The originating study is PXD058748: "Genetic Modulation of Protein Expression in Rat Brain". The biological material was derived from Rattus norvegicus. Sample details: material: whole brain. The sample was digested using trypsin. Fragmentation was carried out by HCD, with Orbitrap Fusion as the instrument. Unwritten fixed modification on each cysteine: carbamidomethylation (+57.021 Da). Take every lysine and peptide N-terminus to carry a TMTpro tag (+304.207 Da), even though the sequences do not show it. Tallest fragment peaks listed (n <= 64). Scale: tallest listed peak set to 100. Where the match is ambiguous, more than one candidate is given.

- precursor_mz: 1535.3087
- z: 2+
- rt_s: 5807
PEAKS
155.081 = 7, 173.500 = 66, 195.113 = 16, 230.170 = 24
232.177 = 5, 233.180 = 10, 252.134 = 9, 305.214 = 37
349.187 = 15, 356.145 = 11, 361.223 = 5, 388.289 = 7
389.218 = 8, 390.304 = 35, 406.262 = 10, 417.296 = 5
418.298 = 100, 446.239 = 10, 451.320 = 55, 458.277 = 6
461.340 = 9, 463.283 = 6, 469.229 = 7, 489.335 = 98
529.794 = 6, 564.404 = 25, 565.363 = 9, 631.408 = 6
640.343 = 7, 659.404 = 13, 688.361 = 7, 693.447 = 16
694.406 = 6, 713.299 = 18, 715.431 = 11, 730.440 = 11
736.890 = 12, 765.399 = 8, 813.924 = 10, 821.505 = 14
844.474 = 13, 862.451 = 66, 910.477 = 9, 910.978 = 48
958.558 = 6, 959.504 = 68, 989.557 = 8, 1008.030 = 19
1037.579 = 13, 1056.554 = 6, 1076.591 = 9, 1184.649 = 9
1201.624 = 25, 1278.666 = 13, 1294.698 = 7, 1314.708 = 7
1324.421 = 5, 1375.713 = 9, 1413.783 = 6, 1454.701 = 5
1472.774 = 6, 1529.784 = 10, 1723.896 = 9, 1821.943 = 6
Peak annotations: 451.32: y(1)+ +K, 564.40: y(2)+ +L, 693.45: y(3)+ +E, 821.51: y(4)+ +Q, 1037.58: y(6)+ +SE, 1184.65: y(7)+ +F, 418.30: b(1)+ +L, 489.34: b(2)+ +A, 715.43: b(4)+ +PE, 844.47: b(5)+ +E, 1201.62: b(8)+ +LED, 1314.71: b(9)+ +L, 1413.78: b(10)+ +V, 390.30: a(1)+, 461.34: a(2)+, 356.15: int PEE, 469.23: int PEEL, 713.30: int PEELED, 305.21: intact tag
Plausible peptides:
1. LAPEELEDLVQNTEFSEQELK, probability 0.99
Modified residues: only the fixed ones
Molecular formula: C123[13C]14H219N27[15N]4O47
Calculated mass: 3068.6051 Da
Precursor mass error: -0.7 ppm
Explained intensity: 45%
Cleavages seen: 13 of 20
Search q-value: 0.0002
Precursor neutral mass: 3068.603 Da